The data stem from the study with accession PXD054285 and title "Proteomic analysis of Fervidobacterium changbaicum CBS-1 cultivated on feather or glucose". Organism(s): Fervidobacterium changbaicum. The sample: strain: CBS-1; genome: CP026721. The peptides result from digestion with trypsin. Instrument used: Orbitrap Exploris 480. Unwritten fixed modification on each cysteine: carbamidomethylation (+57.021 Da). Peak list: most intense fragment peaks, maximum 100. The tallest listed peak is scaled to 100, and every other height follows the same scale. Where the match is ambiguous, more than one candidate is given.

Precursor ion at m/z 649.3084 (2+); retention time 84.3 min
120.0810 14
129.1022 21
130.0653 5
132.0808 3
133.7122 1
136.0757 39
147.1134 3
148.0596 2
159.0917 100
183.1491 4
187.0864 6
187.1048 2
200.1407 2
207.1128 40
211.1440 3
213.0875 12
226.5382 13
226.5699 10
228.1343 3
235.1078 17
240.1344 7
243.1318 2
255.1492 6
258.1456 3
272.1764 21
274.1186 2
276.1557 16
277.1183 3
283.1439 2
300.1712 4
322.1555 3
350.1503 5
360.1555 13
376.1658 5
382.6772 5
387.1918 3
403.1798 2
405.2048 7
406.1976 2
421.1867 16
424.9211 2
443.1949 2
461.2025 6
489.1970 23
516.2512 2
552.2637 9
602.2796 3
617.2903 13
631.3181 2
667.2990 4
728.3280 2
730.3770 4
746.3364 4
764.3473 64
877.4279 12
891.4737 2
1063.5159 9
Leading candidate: AYWLPDFEKE (99%)
Monoisotopic mass: 1296.6027 Da
Bonds covered: 8 of 9
Organism: Fervidobacterium changbaicum
Neutral mass: 1296.602 Da
Peptide ends: one end was not made by the enzyme
Residues the ladder does not order: A1-Y2
Fragment annotation: 159.09 immonium W; 764.35 y6; 207.11 a2; 136.08 immonium Y; 489.20 int(PDFE); 272.18 int(WL-CO); 235.11 b2; 421.19 b3; 276.16 y2; 120.08 immonium F; 617.29 int(PDFEK); 360.16 int(PDF); 877.43 y7; 213.09 int(PD); 552.26 y4; 1063.52 y8; 405.20 y3; 382.68 y6++; 350.15 int(YW); 300.17 int(WL); 183.15 int(LP-CO); 667.30 y5; 746.34 b6; 277.12 int(FE); 387.19 y3-H2O; 211.14 int(LP); 258.15 y2-H2O; 322.16 int(YW-CO); 631.32 b5; 728.33 b6-H2O; 516.25 b4-H2O; 403.18 b3-H2O; 148.06 y1